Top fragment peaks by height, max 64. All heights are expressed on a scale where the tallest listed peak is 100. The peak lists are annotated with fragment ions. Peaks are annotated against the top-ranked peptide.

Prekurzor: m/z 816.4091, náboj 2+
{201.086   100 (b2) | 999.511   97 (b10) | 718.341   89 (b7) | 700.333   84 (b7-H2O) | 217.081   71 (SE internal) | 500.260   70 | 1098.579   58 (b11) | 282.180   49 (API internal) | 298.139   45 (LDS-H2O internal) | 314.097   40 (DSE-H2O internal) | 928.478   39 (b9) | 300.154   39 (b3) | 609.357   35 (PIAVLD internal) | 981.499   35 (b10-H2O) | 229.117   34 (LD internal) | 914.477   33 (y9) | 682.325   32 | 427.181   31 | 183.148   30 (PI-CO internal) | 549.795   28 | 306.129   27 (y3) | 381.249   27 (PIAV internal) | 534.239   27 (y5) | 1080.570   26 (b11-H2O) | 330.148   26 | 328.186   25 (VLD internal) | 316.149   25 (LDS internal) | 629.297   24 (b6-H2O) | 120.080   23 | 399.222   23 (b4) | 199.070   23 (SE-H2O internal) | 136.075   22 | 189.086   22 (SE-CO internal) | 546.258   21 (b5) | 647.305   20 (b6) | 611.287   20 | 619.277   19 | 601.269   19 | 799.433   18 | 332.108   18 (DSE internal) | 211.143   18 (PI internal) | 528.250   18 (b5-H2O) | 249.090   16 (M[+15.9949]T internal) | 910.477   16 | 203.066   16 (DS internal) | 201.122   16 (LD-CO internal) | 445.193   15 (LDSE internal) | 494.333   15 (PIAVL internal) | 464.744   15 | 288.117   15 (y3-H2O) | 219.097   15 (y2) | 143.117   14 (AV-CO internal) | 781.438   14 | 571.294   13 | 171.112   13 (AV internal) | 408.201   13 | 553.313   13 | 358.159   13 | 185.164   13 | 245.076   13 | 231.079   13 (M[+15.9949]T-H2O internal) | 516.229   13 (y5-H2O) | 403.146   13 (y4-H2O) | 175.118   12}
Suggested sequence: EAVVM[+15.9949]TAPIAVLDSEA (prob. 99%)
Calculated monoisotopic mass: 1630.8124 Da
Error: -5.4 ppm
Bond coverage: 11 of 15
Specificity: one end was not made by the enzyme
Residues the ladder does not order: E1-A2, P8-I9, L12-D13, E15-A16

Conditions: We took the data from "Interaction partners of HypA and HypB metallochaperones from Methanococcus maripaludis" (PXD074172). The biological source of the sample is Methanococcus maripaludis. Sample details: material: Strep-Tactin affinity-purified protein complexes. The sample was digested using trypsin. The mass spectrometer was Orbitrap Fusion Lumos.